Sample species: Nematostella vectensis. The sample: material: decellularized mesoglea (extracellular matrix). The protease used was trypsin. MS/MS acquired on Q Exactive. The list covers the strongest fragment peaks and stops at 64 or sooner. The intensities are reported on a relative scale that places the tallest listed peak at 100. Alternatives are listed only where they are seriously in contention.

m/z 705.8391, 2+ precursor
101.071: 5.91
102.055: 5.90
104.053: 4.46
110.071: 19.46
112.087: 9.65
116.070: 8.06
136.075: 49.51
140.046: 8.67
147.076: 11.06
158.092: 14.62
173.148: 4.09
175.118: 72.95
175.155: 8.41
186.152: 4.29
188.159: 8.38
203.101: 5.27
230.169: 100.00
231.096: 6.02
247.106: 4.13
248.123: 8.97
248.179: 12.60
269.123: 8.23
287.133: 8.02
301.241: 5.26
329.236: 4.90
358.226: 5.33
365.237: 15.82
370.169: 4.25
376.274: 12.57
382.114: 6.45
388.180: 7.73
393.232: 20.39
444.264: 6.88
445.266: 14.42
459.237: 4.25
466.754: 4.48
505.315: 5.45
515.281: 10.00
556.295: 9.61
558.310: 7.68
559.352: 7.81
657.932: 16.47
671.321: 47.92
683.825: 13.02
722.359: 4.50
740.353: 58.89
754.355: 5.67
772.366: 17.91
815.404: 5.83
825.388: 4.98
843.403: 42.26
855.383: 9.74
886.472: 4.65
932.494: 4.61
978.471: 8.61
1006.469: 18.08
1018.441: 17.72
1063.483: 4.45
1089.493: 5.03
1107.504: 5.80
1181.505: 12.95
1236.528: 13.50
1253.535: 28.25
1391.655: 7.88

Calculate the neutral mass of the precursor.
1409.664 Da = 2 × (m/z − 1.00728).

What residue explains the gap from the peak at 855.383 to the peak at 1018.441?
The interval measures 163.058 and matches tyrosine (Y), residue mass 163.063.

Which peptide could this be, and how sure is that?
(tmt)-YYDTAYTER, very high, 99%

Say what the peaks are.
175.118 = y(1); 740.353 = y(6); 855.383 = y(7); 1018.441 = y(8); 393.232 = b(1); 556.295 = b(2); 671.321 = b(3); 772.366 = b(4); 843.403 = b(5); 1006.469 = b(6); 1107.504 = b(7); 158.092 = y(1)-NH3; 287.133 = y(2)-NH3; 388.180 = y(3)-NH3; 754.355 = b(4)-H2O; 825.388 = b(5)-H2O; 365.237 = a(1); 978.471 = a(6); 203.101 = internal TE-CO; 231.096 = internal TE; 102.055 = immonium E; 112.087 = immonium R-NH3; 136.075 = immonium Y; 230.169 = intact tag

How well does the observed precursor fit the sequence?
Compared with the calculated m/z (705.8406), the error amounts to -2.1 ppm.

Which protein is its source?
Peptidase S9 prolyl oligopeptidase catalytic domain-containing protein (NEMVEDRAFT_v1g100925, A7S1D5), residues 133 to 141.

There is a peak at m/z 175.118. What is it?
The peak at m/z 175.118 belongs to y(1), i.e. the last residue (R), charge 1+.

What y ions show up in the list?
y1, y6, y7 and y8.